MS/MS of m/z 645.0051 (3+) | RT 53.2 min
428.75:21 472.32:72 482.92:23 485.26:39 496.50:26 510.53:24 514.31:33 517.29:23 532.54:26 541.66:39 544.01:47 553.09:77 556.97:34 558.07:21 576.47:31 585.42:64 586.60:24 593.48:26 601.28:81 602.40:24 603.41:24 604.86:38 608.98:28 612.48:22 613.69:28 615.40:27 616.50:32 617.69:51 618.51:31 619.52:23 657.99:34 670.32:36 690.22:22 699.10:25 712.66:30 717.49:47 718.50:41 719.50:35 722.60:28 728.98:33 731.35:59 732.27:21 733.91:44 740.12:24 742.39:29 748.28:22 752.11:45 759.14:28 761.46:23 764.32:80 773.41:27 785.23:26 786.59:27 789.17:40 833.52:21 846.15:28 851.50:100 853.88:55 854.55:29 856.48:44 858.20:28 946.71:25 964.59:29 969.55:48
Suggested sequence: NLKGQEDAILSYEPVTR
Match confidence: 0.99
Modified residues: none; Formula: C84H137N23O29; Theoretical neutral mass: 1931.9953 Da; Explained intensity: 35%; Cleavages seen: 9 of 16; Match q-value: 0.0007; Source protein: MKIAA1232 protein (Dlg3, Q80TH1); Position in protein: 738-754; Protein's organism: Mus musculus; Measured neutral mass: 1931.993 Da
Peak annotations:
428.75 21 b8²⁺
472.32 72 y4
482.92 23 y8²⁺
485.26 39 b9²⁺
496.50 26 unknown
510.53 24 unknown
514.31 33 unknown
517.29 23 unknown
532.54 26 unknown
541.66 39 unknown
544.01 47 unknown
553.09 77 unknown
556.97 34 unknown
558.07 21 unknown
576.47 31 unknown
585.42 64 b11²⁺
586.60 24 unknown
593.48 26 unknown
601.28 81 y5
602.40 24 y5+i
603.41 24 unknown
604.86 38 unknown
608.98 28 unknown
612.48 22 unknown
613.69 28 unknown
615.40 27 unknown
616.50 32 unknown
617.69 51 unknown
618.51 31 unknown
619.52 23 unknown
657.99 34 unknown
670.32 36 b6
690.22 22 unknown
699.10 25 unknown
712.66 30 unknown
717.49 47 unknown
718.50 41 unknown
719.50 35 unknown
722.60 28 unknown
728.98 33 unknown
731.35 59 b13²⁺
732.27 21 unknown
733.91 44 unknown
740.12 24 unknown
742.39 29 unknown
748.28 22 unknown
752.11 45 unknown
759.14 28 unknown
761.46 23 unknown
764.32 80 y6
773.41 27 unknown
785.23 26 b7
786.59 27 unknown
789.17 40 unknown
833.52 21 unknown
846.15 28 unknown
851.50 100 y7
853.88 55 y15²⁺
854.55 29 unknown
856.48 44 b8
858.20 28 unknown
946.71 25 unknown
964.59 29 y8
969.55 48 b9

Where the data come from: Organisms in this study: Mus musculus and Rattus norvegicus. The sample: material: brain membrane fraction; treatment: affinity purification with anti-NRX1A; method: Orbitrap Elite, CID top10. Digestion of the proteins employed trypsin. Fragmentation used: CID. Low-resolution MS/MS; allow 0.5 m/z on fragment masses.